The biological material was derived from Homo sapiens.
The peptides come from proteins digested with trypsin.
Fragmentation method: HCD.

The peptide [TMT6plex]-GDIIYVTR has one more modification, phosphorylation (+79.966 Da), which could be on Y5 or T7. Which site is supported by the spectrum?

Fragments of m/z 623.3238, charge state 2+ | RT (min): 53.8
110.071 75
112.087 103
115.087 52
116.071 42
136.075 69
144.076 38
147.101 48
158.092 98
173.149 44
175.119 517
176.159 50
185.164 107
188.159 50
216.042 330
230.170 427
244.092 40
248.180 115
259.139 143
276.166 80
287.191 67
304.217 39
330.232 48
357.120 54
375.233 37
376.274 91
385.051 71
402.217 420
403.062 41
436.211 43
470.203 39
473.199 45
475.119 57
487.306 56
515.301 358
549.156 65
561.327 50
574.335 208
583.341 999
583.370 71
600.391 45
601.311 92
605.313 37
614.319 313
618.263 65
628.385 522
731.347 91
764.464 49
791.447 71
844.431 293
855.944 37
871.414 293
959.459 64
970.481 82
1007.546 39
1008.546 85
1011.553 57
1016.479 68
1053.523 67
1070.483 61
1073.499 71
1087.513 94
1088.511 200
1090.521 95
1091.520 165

A fit to y2 at 276.166, b5 at 871.414 and b6 at 970.481 is obtained with Y5 and not with T7. Assigned site Y5: [TMT6plex]-GDIIY[Phospho]VTR.

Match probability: 99%
Annotated peaks:
| m/z | ion |
|---|---|
| 112.09 | immonium R-NH3 |
| 136.08 | immonium Y |
| 158.09 | y1-NH3 |
| 175.12 | y1 |
| 216.04 | immonium Y(ph) |
| 230.17 | whole tag |
| 259.14 | y2-NH3 |
| 276.17 | y2 |
| 287.19 | b1 |
| 357.12 | IY[Phospho] internal |
| 375.23 | y3 |
| 402.22 | b2 |
| 470.20 | IIY[Phospho] internal |
| 487.31 | a3 |
| 515.30 | b3 |
| 574.34 | prec-H3PO4++ |
| 600.39 | a4 |
| 614.32 | prec-H2O++ |
| 618.26 | y4 |
| 628.39 | b4 |
| 731.35 | y5 |
| 844.43 | y6 |
| 871.41 | b5 |
| 959.46 | y7 |
| 970.48 | b6 |
| 1053.52 | b7-H2O |